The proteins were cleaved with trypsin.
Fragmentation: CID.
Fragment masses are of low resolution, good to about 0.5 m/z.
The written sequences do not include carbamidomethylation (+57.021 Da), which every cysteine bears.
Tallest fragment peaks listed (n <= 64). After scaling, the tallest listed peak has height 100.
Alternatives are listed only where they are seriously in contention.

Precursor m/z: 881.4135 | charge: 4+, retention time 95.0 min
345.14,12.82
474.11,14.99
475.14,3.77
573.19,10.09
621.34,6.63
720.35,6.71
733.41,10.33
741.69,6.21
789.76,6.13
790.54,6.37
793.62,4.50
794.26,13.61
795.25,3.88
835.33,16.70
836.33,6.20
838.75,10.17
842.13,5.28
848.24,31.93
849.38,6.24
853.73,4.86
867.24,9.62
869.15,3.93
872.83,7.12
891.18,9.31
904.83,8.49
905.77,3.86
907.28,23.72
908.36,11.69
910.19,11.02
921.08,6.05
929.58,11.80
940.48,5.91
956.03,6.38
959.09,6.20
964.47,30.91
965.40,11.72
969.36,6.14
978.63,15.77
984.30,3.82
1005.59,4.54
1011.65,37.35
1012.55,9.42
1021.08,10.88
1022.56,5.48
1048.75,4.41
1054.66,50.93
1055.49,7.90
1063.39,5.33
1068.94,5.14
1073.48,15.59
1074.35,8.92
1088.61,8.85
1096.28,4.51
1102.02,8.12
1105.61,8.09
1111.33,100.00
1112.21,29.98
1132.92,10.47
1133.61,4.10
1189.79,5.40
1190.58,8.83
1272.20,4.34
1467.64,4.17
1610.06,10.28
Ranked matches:
- IEFEQFLPM(ox)MQAISNNKDQGGYEDFVEGLR via the M+1 peak (low, 55%)
- IEFEQFLPM(ox)MQ(deam)AISNNKDQGGYEDFVEGLR (very low, 10%)
- IEFEQFLPMM(ox)Q(deam)AISNNKDQGGYEDFVEGLR (very low, 10%)
- IEFEQ(deam)FLPM(ox)MQAISNNKDQGGYEDFVEGLR (very low, 5%)
Observed mass: 3521.625 Da (M+1 peak)
Interpreted peaks for the first candidate:
345.14	y3
474.11	y4
475.14	y4 M+1
573.19	y5
621.34	y11++
720.35	y6
794.26	b6
795.25	b6 M+1
835.33	y7
836.33	y7 M+1
907.28	b7
908.36	b7 M+1
910.19	y24+++
921.08	y16++
964.47	y8 or y17++
1021.08	y18++
1467.64	y13-NH3